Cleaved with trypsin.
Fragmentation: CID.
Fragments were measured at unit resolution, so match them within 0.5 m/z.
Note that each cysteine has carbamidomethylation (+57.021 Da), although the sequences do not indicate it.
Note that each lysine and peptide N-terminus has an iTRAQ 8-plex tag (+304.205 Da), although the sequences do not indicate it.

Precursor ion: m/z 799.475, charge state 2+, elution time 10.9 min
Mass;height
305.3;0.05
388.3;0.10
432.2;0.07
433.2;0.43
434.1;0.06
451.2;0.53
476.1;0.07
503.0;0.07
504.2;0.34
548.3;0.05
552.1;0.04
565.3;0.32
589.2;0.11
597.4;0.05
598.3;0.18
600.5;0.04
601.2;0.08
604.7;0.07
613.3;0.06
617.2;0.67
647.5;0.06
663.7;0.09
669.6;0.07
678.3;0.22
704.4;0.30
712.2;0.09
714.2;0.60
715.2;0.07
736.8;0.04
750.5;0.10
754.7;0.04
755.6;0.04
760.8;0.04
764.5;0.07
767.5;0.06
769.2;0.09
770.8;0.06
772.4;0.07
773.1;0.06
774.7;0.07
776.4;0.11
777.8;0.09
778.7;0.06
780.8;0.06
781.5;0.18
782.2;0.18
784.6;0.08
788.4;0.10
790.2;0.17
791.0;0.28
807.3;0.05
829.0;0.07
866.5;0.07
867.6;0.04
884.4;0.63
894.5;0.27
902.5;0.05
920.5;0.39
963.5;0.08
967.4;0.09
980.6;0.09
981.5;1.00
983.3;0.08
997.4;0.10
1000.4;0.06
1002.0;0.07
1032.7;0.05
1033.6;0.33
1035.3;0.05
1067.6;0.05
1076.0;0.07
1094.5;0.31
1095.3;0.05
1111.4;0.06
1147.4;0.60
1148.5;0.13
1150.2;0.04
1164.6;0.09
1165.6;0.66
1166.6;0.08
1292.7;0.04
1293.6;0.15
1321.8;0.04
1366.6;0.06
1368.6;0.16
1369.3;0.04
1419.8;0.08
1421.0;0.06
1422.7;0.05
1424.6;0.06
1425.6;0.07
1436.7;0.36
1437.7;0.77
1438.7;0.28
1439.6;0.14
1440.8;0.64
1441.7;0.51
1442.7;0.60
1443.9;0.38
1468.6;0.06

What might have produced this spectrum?
QAISSELNK (prob. 99%)

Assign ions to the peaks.
b_1+	433.2
b_1+ M+1	434.1
y_1+	451.2
b_2+	504.2
y_2-NH3+	548.3
y_2+	565.3
a_3+	589.2
b_3+	617.2
y_3+	678.3
b_4+	704.4
p-H2O++	790.2
y_5+	894.5
b_6-H2O+	902.5
b_6+	920.5
y_6-H2O+	963.5
y_6+	981.5
b_7+	1033.6
y_7+	1094.5
b_8+	1147.4
b_8+ M+1	1148.5
y_8+	1165.6
y_8+ M+1	1166.6

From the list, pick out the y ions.
y1, y2, y3, y5, y6, y7 and y8.

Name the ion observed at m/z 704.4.
That peak, m/z 704.4, is b_4+: the first 4 residues (QAIS), charge 1+.